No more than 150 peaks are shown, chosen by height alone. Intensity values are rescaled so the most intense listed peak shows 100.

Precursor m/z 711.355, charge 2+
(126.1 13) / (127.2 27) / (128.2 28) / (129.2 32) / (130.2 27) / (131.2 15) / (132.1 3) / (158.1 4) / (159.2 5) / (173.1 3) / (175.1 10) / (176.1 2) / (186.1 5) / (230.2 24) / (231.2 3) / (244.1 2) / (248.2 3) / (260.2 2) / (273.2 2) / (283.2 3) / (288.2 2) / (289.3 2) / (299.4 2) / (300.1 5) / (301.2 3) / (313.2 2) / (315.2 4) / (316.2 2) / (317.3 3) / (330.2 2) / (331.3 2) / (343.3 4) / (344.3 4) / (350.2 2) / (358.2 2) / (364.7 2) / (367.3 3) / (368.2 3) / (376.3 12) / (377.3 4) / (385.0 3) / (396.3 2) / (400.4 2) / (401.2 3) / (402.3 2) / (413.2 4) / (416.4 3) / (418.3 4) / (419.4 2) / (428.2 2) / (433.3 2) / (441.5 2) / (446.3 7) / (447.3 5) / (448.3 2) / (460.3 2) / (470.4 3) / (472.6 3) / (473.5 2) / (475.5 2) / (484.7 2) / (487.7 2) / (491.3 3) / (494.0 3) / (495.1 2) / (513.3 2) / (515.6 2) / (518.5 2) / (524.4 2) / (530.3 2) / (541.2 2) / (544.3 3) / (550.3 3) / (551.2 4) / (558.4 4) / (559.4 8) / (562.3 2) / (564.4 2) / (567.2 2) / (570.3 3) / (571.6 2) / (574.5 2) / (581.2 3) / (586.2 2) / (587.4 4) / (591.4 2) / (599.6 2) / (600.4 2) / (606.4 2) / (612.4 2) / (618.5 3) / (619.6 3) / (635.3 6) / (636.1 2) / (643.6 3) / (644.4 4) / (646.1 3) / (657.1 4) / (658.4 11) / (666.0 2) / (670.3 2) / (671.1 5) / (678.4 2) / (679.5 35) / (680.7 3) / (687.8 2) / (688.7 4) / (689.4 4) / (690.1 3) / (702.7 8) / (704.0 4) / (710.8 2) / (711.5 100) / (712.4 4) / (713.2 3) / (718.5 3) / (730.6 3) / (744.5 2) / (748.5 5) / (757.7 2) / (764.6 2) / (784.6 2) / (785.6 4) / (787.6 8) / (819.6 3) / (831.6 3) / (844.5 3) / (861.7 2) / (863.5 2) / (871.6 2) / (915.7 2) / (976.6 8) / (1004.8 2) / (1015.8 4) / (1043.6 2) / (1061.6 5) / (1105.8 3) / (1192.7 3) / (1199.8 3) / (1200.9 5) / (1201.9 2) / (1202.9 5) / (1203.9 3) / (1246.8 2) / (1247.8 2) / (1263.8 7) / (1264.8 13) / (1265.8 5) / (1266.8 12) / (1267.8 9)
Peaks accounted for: y1 at 175.1 | y5 at 635.3 | y7 at 863.5 | b1 at 317.3 | b2 at 446.3 | b3 at 559.4 | b4 at 658.4 | b5 at 787.6 | b6 at 844.5 | b8 at 1061.6 | y2-H2O at 343.3 | y3-H2O at 400.4 | y3-NH3 at 401.2 | b8-H2O at 1043.6 | parent-H2O(2+) at 702.7 | imm W at 159.2
Best match: [TMT6plex]-SELVEGC[Carbamidomethyl]GWR
Confidence: 99%
PTMs: a TMT 6/10/11-plex tag on the N-terminus and carbamidomethylation on C7
Calculated mass: 1420.6972 Da
Share of listed intensity explained: 11%
Bonds covered: 8 of 9
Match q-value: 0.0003
Source protein: Tripartite motif-containing protein 14 (TRIM14, Q14142)
Protein's organism: Homo sapiens
Neutral mass: 1420.695 Da

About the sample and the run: Source species: Homo sapiens. Protease: trypsin. Precursors were fragmented using HCD; instrument: Orbitrap Fusion. Fragment masses are of low resolution, good to about 0.5 m/z.